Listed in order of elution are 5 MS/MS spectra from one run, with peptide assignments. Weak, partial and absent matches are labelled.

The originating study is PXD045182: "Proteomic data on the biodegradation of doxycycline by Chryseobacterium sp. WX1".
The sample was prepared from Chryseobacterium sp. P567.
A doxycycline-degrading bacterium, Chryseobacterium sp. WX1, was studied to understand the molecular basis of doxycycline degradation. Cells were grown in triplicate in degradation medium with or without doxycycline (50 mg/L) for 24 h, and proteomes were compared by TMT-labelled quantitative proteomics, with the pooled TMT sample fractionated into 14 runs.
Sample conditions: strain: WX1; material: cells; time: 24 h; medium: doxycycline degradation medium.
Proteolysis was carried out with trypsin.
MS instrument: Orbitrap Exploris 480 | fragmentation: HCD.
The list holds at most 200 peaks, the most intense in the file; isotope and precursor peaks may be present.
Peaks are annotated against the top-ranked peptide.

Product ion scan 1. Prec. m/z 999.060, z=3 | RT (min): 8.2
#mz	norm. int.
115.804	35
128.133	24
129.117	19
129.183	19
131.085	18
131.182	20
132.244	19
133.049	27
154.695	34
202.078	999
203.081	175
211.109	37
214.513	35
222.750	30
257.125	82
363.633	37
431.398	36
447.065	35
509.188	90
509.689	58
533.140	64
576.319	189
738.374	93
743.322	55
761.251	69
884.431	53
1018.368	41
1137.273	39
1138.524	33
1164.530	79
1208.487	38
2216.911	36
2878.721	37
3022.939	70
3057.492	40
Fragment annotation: nothing assigned
Best candidate: unidentified

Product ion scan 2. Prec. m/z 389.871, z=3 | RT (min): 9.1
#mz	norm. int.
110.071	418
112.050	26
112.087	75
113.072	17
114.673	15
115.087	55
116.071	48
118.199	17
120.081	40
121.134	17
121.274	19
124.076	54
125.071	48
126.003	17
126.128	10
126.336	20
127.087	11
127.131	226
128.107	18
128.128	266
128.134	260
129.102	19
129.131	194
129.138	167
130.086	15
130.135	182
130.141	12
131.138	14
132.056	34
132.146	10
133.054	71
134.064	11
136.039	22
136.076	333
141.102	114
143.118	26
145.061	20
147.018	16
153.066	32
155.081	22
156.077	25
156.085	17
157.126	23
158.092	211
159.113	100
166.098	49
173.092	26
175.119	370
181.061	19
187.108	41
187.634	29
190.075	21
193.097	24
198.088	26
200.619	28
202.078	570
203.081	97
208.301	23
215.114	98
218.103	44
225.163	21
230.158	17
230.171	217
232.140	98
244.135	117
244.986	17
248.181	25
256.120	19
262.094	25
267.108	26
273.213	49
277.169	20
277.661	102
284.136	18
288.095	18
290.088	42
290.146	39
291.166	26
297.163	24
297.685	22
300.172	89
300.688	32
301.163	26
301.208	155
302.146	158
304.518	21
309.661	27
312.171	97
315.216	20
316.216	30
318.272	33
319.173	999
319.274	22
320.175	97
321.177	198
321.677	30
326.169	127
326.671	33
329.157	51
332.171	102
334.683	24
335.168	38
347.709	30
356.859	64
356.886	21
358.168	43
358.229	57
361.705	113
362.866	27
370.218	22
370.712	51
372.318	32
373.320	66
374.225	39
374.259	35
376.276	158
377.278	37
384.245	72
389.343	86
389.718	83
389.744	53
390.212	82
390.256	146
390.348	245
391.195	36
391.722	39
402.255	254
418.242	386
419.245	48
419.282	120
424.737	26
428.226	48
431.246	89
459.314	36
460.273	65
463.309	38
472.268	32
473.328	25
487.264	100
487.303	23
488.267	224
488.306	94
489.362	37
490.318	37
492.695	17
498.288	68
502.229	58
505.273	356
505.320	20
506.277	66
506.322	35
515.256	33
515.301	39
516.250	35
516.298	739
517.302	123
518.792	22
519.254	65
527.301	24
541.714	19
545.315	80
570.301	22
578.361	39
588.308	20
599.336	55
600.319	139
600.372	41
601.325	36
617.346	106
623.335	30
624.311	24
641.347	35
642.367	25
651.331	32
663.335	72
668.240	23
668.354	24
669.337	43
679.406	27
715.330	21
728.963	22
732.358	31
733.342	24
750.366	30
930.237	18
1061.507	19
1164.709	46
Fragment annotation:
mz,ion
175.119,y1 +R
232.140,y2 +G
319.173,y3 +S
418.242,y4 +V
505.273,y5 +S
301.208,b1 +(tmt)-A
402.255,b2 +T
516.298,b3 +N
663.335,b4 +M(ox)
750.366,b5 +S
158.092,y1-NH3
215.114,y2-NH3
301.163,y3-H2O
302.146,y3-NH3
200.619,y4-H2O 2+
487.264,y5-H2O
244.135,y5-H2O 2+
588.308,y6-CH4SO
384.245,b2-H2O
498.288,b3-H2O
599.336,b4-CH4SO
732.358,b5-H2O
733.342,b5-NH3
273.213,a1
374.259,a2
488.306,a3
145.061,int. SG
159.113,int. SV-CO
187.108,int. SV
112.087,imm(R-NH3)
230.171,tag ion
126.128,reporter ion
127.131,reporter ion
128.128,reporter ion
128.134,reporter ion
129.131,reporter ion
129.138,reporter ion
130.135,reporter ion
130.141,reporter ion
131.138,reporter ion
320.175,y3 isotope
419.245,y4 isotope
506.277,y5 isotope
517.302,b3 isotope
Best candidate: (tmt)-ATNM(ox)SVSGR - 99%
Formula: C43[13C]4H83N14[15N]O17S | Calculated mass: 1166.5917 Da | Bonds covered: 8 of 8

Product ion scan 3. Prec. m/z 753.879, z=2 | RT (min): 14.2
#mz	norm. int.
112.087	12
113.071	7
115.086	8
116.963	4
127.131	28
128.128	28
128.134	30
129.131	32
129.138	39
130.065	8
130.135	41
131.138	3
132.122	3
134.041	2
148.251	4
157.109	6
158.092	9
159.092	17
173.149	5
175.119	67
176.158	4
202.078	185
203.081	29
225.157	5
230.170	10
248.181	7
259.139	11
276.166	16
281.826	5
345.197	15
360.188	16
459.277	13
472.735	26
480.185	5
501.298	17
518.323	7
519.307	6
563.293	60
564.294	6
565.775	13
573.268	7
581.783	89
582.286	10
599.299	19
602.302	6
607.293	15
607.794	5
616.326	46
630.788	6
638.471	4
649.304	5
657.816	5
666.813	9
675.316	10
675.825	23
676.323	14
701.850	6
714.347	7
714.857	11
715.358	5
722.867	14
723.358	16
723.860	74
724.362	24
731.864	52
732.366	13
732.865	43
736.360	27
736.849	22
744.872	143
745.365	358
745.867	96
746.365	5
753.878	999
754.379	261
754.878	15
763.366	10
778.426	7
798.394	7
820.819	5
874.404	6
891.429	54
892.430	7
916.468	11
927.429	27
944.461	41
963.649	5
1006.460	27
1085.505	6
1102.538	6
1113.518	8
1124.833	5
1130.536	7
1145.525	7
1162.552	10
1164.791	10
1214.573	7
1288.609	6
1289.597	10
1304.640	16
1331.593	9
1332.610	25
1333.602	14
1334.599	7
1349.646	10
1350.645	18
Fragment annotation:
mz,ion
175.119,y1 +R
276.166,y2 +T
563.293,y4 +WT
763.366,y6 +AE
891.429,y7 +Q
1006.460,y8 +D
1162.552,y9 +R
581.783,y9 2+
345.197,b1 +(tmt)-D
501.298,b2 +R
616.326,b3 +D
944.461,b6 +QAE
472.735,b6 2+
1130.536,b7 +W
565.775,b7 2+
157.109,y1-H2O
158.092,y1-NH3
259.139,y2-NH3
360.188,y3-NH3
874.404,y7-NH3
1145.525,y9-NH3
573.268,y9-NH3 2+
599.299,b3-NH3
798.394,b5-NH3
927.429,b6-NH3
1113.518,b7-NH3
607.293,b8-H2O 2+
657.816,b9-H2O 2+
916.468,a6
744.872,precursor-H2O 2+
745.365,precursor-NH3 2+
753.878,precursor 2+
112.087,imm(R-NH3)
159.092,imm(W)
230.170,tag ion
127.131,reporter ion
128.128,reporter ion
128.134,reporter ion
129.131,reporter ion
129.138,reporter ion
130.135,reporter ion
131.138,reporter ion
564.294,y4 isotope
582.286,y9 2+ isotope
607.794,b8-H2O 2+ isotope
745.867,precursor-NH3 2+ isotope
746.365,precursor-NH3 2+ 2nd isotope
754.379,precursor 2+ isotope
754.878,precursor 2+ 2nd isotope
892.430,y7 isotope
Best candidate: (tmt)-DRDQAEWTTR - 98%
Formula: C60[13C]4H100N19[15N]O22 | Calculated mass: 1505.7426 Da | Bonds covered: 8 of 9

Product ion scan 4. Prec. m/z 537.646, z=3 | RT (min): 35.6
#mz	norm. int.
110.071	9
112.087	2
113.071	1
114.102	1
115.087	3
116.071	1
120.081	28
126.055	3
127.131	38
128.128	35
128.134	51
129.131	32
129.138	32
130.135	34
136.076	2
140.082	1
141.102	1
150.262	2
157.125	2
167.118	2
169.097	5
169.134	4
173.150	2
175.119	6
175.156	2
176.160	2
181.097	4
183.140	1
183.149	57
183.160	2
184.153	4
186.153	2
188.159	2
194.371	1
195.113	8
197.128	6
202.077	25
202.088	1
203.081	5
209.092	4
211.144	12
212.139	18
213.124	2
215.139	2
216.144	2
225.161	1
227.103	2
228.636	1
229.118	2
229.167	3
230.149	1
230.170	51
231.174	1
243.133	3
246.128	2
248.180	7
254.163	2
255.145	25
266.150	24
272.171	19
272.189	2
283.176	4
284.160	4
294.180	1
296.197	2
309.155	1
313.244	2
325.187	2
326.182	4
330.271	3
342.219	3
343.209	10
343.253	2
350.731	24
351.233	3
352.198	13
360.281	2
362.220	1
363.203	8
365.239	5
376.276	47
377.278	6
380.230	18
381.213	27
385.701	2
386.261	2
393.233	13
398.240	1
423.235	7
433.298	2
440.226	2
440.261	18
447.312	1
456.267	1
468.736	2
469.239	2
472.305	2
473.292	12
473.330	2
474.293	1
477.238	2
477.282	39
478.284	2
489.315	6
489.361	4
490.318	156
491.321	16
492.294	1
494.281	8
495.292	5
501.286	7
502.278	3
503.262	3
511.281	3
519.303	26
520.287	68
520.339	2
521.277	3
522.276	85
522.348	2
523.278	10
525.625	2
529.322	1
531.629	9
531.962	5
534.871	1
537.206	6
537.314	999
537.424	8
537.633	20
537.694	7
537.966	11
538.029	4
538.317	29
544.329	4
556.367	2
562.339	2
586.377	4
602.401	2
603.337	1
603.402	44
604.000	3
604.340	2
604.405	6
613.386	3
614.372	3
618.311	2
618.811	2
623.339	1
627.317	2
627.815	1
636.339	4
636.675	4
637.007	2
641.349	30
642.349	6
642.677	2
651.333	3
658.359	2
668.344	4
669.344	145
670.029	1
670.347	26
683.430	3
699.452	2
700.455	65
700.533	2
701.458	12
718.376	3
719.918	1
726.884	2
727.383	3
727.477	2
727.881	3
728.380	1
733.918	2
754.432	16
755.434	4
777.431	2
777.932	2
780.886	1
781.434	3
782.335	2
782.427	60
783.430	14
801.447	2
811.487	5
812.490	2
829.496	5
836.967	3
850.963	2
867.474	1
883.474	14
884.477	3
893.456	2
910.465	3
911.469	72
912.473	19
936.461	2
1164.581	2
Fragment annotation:
mz,ion
376.276,y1 +K(tmt)
490.318,y2 +N
603.402,y3 +I
700.455,y4 +P
350.731,y4 2+
829.496,y5 +E
393.233,b1 +(tmt)-Y
522.276,b2 +E
669.344,b3 +F
782.427,b4 +I
911.469,b5 +E
472.305,y2-H2O
473.292,y2-NH3
586.377,y3-NH3
683.430,y4-NH3
342.219,y4-NH3 2+
811.487,y5-H2O
651.333,b3-H2O
893.456,b5-H2O
365.239,a1
494.281,a2
641.349,a3
754.432,a4
883.474,a5
183.149,int. PI-CO
209.092,int. EP-H2O
211.144,int. PI
215.139,int. IE-CO
227.103,int. EP
243.133,int. IE
325.187,int. PIN
120.081,imm(F)
136.076,imm(Y)
230.170,tag ion
127.131,reporter ion
128.128,reporter ion
128.134,reporter ion
129.131,reporter ion
129.138,reporter ion
130.135,reporter ion
184.153,int. PI-CO isotope
231.174,tag ion isotope
351.233,y4 2+ isotope
377.278,y1 isotope
474.293,y2-NH3 isotope
491.321,y2 isotope
523.278,b2 isotope
604.405,y3 isotope
642.349,a3 isotope
670.347,b3 isotope
701.458,y4 isotope
755.434,a4 isotope
783.430,b4 isotope
812.490,y5-H2O isotope
884.477,a5 isotope
912.473,b5 isotope
Best candidate: (tmt)-YEFIEPINK(tmt) - 98%
Formula: C71[13C]8H121N13[15N]2O20 | Calculated mass: 1609.9121 Da | Bonds covered: 8 of 8

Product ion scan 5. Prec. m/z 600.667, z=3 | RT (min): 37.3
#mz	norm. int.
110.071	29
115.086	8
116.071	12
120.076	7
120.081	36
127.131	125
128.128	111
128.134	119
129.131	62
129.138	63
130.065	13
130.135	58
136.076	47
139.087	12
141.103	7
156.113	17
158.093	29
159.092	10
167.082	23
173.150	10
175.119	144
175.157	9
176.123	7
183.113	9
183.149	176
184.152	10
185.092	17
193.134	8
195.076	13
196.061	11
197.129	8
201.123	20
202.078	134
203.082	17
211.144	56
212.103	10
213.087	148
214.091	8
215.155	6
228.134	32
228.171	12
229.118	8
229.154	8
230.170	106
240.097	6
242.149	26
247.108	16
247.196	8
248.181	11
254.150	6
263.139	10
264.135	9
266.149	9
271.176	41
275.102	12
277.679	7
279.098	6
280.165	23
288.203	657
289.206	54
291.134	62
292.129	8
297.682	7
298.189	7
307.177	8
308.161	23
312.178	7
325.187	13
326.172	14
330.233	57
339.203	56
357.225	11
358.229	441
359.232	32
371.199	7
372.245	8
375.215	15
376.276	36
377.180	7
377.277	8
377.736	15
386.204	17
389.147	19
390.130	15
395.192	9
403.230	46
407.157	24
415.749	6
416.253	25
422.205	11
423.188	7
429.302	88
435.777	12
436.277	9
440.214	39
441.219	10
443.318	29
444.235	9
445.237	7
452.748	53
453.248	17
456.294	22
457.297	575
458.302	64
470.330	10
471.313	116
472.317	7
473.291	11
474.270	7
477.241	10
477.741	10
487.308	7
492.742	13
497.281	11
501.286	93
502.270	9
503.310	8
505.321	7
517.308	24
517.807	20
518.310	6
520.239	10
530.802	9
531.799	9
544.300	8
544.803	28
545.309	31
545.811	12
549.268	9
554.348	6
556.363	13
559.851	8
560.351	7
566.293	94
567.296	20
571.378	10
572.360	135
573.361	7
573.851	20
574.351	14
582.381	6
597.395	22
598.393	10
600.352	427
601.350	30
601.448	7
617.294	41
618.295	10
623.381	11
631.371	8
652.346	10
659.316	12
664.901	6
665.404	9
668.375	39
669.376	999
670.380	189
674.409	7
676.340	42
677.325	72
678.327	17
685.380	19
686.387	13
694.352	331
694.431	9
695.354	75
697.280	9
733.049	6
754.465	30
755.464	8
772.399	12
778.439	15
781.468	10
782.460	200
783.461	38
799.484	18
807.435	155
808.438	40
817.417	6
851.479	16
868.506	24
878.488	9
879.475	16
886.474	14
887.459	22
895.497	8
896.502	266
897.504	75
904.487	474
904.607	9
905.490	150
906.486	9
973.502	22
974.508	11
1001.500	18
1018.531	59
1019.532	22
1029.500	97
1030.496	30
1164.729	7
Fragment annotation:
mz,ion
175.119,y1 +R
288.203,y2 +I
403.230,y3 +D
566.293,y4 +Y
694.352,y5 +Q
807.435,y6 +L
904.487,y7 +P
452.748,y7 2+
1018.531,y8 +N
358.229,b1 +(tmt)-Q
457.297,b2 +V
554.348,b3 +P
669.376,b4 +D
782.460,b5 +I
896.502,b6 +N
158.093,y1-NH3
271.176,y2-NH3
386.204,y3-NH3
549.268,y4-NH3
676.340,y5-H2O
677.325,y5-NH3
886.474,y7-H2O
887.459,y7-NH3
444.235,y7-NH3 2+
1001.500,y8-NH3
652.346,b4-NH3
878.488,b6-H2O
879.475,b6-NH3
330.233,a1
429.302,a2
754.465,a5
868.506,a6
183.149,int. PL-CO
185.092,int. PD-CO
197.129,int. VP
201.123,int. DI-CO
211.144,int. PL
212.103,int. NP
213.087,int. PD
228.134,int. IN
229.118,int. DI
242.149,int. LQ
264.135,int. QY-CO
279.098,int. YD
292.129,int. QY
325.187,int. INP
326.172,int. PDI
339.203,int. PLQ
407.157,int. QYD
440.214,int. PDIN
453.248,int. NPLQ
502.270,int. PLQY
520.239,int. LQYD
617.294,int. PLQYD
136.076,imm(Y)
230.170,tag ion
127.131,reporter ion
128.128,reporter ion
128.134,reporter ion
129.131,reporter ion
129.138,reporter ion
130.135,reporter ion
176.123,y1 isotope
184.152,int. PL-CO isotope
214.091,int. PD isotope
289.206,y2 isotope
359.232,b1 isotope
441.219,int. PDIN isotope
458.302,b2 isotope
567.296,y4 isotope
618.295,int. PLQYD isotope
670.380,b4 isotope
678.327,y5-NH3 isotope
695.354,y5 isotope
755.464,a5 isotope
783.461,b5 isotope
808.438,y6 isotope
897.504,b6 isotope
905.490,y7 isotope
906.486,y7 2nd isotope
1019.532,y8 isotope
Best candidate: (tmt)-QVPDINPLQYDIR - 99%
Formula: C78[13C]4H131N20[15N]O24 | Calculated mass: 1798.9780 Da | Bonds covered: 12 of 12